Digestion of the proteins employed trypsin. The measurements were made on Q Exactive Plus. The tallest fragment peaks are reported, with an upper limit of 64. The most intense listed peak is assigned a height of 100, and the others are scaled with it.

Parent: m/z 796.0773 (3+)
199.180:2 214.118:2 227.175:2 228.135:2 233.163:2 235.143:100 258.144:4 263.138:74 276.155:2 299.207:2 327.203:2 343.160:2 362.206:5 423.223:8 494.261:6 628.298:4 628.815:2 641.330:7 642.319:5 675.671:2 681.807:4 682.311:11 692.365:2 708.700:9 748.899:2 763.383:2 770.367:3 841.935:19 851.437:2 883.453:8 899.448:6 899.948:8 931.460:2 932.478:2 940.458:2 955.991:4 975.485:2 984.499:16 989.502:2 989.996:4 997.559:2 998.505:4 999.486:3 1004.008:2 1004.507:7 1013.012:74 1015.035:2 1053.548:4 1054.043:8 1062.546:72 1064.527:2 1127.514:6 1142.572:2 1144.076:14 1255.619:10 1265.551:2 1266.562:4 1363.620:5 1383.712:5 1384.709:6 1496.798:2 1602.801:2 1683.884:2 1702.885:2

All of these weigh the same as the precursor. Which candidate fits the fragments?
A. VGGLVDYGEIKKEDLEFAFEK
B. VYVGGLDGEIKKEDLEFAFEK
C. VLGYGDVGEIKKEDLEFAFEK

The answer is B. Counting the matched b and y ions gives 16 for A, 21 for B and 14 for C.

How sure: 99%
Fragment assignments: {"int. VGG": 214.118, "int. GGL": 228.135, "a2+": 235.143, "y2-H2O+": 258.144, "b2+": 263.138, "y2+": 276.155, "int. VGGL": 327.203, "int. GGLD": 343.160, "b3+": 362.206, "y3+": 423.223, "y4+": 494.261, "y5+": 641.330, "y11++": 692.365, "y19+++": 708.700, "y12++": 748.899, "y6+": 770.367, "y14++": 841.935, "y7+": 883.453, "y15++": 899.448, "y15++ isotope": 899.948, "y16++": 955.991, "y17-H2O++": 975.485, "y17++": 984.499, "y18-H2O++": 1004.008, "y18-NH3++": 1004.507, "y18++": 1013.012, "y19-H2O++": 1053.548, "y19-H2O++ isotope": 1054.043, "y19++": 1062.546, "y9+": 1127.514, "y20++": 1144.076, "y10+": 1255.619, "y11+": 1383.712, "y11+ isotope": 1384.709, "y12+": 1496.798}